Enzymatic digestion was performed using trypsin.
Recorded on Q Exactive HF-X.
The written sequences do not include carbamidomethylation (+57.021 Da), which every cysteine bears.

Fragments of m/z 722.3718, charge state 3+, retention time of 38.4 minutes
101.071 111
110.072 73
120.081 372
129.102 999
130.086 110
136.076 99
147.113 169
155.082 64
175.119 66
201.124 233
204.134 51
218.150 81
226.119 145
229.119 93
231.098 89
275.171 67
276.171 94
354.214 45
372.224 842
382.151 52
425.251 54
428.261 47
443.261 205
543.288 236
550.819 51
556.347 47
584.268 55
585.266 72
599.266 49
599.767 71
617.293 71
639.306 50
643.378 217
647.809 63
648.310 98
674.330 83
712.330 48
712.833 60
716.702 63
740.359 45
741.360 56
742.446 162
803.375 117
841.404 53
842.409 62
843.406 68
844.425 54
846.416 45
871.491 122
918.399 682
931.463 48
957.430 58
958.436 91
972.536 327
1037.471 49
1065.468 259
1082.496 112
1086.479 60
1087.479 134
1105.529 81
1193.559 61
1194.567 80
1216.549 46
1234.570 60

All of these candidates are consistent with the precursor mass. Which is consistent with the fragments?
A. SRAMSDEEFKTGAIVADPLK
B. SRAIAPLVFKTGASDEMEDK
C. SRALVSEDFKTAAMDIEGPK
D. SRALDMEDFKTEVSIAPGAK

D fits best. Matched b and y ions stand at 1 for A, 2 for B, 3 for C and 20 for D.

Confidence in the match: 99%
Explained peaks: y1 +K at 147.11, y2 +A at 218.15, y3 +G at 275.17, y4 +P at 372.22, y5 +A at 443.26, y6 +I at 556.35, y7 +S at 643.38, y8 +V at 742.45, y9 +E at 871.49, y10 +T at 972.54, y11^2+ +K at 550.82, b4 at 428.26, b5 +D at 543.29, b6 +M at 674.33, b7 +E at 803.38, b8 +D at 918.40, b9 +F at 1065.47, b10 +K at 1193.56, b11^2+ +T at 647.81, b12^2+ +E at 712.33, y1-H2O at 129.10, y1-NH3 at 130.09, y2-NH3 at 201.12, y4-H2O at 354.21, a9 at 1037.47, int(PG) at 155.08, int(APG) at 226.12, int(LD) at 229.12, int(TE) at 231.10, int(FK) at 276.17, immonium F at 120.08, b11^2+ 13C at 648.31, b12^2+ 13C at 712.83, b10 13C at 1194.57